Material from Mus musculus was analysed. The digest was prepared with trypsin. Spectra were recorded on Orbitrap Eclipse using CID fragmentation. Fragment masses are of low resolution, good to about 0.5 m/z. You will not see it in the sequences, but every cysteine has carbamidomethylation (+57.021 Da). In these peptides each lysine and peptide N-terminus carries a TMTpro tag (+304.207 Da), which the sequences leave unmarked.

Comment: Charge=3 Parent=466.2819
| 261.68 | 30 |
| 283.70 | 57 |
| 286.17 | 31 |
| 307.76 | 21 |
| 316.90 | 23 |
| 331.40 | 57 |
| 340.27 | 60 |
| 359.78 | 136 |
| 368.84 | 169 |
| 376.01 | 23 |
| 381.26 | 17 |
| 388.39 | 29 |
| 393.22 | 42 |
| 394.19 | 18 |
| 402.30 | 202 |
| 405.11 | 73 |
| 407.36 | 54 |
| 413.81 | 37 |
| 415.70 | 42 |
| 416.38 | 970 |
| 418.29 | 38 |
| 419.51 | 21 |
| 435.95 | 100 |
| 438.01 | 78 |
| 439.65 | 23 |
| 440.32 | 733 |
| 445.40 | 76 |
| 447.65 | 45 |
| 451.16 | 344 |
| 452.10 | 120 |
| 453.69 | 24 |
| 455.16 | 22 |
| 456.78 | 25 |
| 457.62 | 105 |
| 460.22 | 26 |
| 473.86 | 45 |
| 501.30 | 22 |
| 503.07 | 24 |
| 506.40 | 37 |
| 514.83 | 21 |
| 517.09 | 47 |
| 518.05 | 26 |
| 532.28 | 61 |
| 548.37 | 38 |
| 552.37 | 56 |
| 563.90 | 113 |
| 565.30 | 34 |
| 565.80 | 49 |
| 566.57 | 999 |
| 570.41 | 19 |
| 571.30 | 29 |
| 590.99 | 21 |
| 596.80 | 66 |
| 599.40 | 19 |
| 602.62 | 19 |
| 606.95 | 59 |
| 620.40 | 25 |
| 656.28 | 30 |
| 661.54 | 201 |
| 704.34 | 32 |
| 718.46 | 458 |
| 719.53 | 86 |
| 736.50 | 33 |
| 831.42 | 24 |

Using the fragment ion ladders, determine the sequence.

Precursor m/z 466.2819 at 3+ works out to 1395.824 Da neutral mass.

y fragments, read from the C-terminus, starting with one water and one proton (19.018):
y1 451.16: +432.14 = K(+304.21)
y2 566.57: +115.41 = D
y4 736.50: +169.93 = perhaps A + V, or G + L/I (order unknown)
Step from the final y ion to the whole peptide (MH+): 660.33 = an open gap

b series, reading in from the N-terminus, initial value a proton (1.007):
b2 532.28: +531.27 = perhaps A + R, or L/I + N, or Q + V, after taking off the terminal +304.21 (order unknown)
b? 718.46: +186.18 = perhaps W, or A + D, or E + G, or S + V (order unknown)
b? 831.42: +112.96 = L/I
Delta (MH+ - H2O - last b): 547.40 = perhaps D + K(+304.21) (order unknown)

Between the cleavages of b 532.28 and y 736.50, by the precursor mass: 129.06 = E
Between the cleavages of b 718.46 and y 736.50, by the precursor mass: 57.12 = G

Combined: [531.27]EGLDK. These steps give only the mass of each gap. Read L as L or I.

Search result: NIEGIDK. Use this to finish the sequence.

[TMTpro]-NI accounts for the 531.27 gap (calc. 531.334).
The peptide's calculated mass is 1395.822 Da.

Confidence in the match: 99%
Ion assignments: [(451.16, "y1"), (566.57, "y2"), (736.50, "y4"), (368.84, "y4 2+"), (532.28, "b2"), (718.46, "b4"), (831.42, "b5"), (416.38, "b5 2+"), (359.78, "b4 2+ or y4-H2O 2+"), (661.54, "b3 or y3-H2O"), (452.10, "y1 isotope"), (719.53, "b4 isotope")]